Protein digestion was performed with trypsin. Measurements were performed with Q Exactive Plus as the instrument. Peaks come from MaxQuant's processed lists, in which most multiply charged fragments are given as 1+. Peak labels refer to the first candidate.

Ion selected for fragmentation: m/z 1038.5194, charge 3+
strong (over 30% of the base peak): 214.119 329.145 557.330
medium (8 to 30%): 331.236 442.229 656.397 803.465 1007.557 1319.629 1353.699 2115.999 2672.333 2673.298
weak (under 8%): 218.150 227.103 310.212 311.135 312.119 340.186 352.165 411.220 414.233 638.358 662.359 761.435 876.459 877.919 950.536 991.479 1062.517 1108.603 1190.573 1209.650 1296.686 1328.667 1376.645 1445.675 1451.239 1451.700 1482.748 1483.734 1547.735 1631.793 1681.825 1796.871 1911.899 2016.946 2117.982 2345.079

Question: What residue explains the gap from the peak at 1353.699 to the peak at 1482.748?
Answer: The two peaks differ by 129.049; this matches glutamate (E), residue mass 129.043.

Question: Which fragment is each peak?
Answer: y2 (218.150); y3 (331.236); y5 (557.330); y6 (656.397); y7 (803.465); y8 (950.536); y9 (1007.557); y10 (1108.603); y11 (1209.650); y12 (1296.686); y13 (1353.699); y14 (1482.748); y17 (1796.871); y18 (1911.899); y25 (2672.333); b2 (214.119); b3 (329.145); b4 (442.229); b15 (1631.793); b3-18 (311.135); b3-17 (312.119); a4 (414.233); internal-PE (227.103); internal-IPV (310.212); internal-PEI (340.186); internal-GFF (352.165); internal-PVISQH (662.359)

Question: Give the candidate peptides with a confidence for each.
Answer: NVDIPVISQHVDDAQEGSTTGFFVPEIAK (confident, 99%)

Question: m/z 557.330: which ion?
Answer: m/z: 557.330 | Ion: y5 | Description: the last 5 residues (PEIAK), charge 1+

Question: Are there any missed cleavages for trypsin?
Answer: No, none.

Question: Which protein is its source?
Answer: Triose-phosphate isomerase (tpiA, A0A060HJH7), residues 57 to 85.

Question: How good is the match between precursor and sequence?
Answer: Referenced to the computed m/z of 1038.5190, the error is +0.3 ppm.